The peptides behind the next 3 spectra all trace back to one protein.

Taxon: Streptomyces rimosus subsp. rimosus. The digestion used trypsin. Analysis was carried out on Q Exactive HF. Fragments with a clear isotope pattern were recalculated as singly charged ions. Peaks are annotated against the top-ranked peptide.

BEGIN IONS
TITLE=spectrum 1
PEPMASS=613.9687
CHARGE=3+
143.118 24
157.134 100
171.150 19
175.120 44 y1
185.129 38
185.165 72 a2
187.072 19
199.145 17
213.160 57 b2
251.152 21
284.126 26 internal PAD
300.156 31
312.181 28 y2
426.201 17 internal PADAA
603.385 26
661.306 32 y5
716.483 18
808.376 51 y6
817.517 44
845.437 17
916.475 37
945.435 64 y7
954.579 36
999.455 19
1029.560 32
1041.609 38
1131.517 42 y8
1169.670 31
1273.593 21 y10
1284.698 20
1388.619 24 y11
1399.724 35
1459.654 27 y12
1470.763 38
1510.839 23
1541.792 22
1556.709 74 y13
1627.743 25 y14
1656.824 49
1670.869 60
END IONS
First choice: VLAPADAAWHFGYEHR
ID confidence: confident

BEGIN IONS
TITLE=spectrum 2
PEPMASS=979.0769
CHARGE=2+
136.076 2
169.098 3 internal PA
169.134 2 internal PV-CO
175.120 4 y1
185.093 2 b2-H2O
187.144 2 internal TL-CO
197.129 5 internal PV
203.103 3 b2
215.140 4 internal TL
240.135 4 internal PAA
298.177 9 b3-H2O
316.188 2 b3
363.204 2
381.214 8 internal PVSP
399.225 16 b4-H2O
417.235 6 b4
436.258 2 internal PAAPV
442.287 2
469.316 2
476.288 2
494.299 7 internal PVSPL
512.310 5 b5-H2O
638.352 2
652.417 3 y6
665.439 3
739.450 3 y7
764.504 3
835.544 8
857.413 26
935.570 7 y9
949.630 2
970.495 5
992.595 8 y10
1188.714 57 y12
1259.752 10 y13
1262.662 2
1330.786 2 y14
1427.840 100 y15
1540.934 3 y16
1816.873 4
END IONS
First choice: TTLTLPAAPVGPVSPLPAVR
ID confidence: confident

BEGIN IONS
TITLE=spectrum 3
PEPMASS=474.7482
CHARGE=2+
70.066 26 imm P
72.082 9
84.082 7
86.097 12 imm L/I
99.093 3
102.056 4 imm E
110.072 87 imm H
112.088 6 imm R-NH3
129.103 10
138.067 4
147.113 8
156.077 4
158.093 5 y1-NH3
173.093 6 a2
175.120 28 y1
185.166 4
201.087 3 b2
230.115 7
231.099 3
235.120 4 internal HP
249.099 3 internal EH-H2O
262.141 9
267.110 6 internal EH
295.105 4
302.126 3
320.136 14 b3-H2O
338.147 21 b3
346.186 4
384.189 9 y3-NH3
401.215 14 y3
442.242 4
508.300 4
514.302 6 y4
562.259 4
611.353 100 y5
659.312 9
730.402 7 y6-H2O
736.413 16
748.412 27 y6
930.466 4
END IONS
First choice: AEHPLPER
ID confidence: confident

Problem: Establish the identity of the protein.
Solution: DUF5107 domain-containing protein (SRIMR7_07075, A0ABY3YV89).

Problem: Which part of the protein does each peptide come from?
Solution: TTLTLPAAPVGPVSPLPAVR (8-27), VLAPADAAWHFGYEHR (223-238), AEHPLPER (656-663).

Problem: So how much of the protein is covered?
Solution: 44 of 671 amino acid residues (7%).